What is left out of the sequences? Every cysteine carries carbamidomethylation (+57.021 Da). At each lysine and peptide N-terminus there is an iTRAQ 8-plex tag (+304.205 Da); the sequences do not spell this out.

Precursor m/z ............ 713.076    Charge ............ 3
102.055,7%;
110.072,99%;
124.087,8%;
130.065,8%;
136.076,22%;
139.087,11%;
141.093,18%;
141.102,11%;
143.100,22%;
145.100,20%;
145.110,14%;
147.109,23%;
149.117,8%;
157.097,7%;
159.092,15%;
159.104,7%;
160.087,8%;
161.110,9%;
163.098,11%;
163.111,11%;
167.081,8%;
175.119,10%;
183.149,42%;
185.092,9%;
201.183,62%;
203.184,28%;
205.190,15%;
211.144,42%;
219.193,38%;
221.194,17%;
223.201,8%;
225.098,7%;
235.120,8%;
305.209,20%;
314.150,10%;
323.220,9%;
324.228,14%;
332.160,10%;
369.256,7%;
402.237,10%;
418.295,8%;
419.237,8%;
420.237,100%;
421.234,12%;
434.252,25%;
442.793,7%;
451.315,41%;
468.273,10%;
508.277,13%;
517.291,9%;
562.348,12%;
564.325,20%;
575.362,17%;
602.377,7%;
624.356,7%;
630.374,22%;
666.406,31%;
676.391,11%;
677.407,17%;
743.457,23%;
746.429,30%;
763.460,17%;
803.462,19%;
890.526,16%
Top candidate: DPILFPSFIHSQK
Assignment confidence: 99%
Mods: only the fixed ones
Share of listed intensity explained: 38%
Source protein: Catalase (CAT, P04040)
Taxon: Homo sapiens
Observed mass: 2136.206 Da
Order not shown by the fragments: P6-I9, S11-Q12
Peak identities: 110.072 imm(H), 305.209 tag ion, 314.150 int. FPS-H2O, 324.228 int. PIL, 332.160 int. FPS, 402.237 y4++, 420.237 b1, 451.315 y1, 517.291 b2, 562.348 y2-NH3, 602.377 a3, 624.356 y8++, 630.374 b3, 666.406 y3, 743.457 b4, 803.462 y4, 890.526 b5

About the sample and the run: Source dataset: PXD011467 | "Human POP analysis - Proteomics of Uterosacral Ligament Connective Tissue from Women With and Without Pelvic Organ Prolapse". Source species: Homo sapiens. Peptides were generated by digestion with trypsin. Measurements were performed with Q Exactive as the instrument.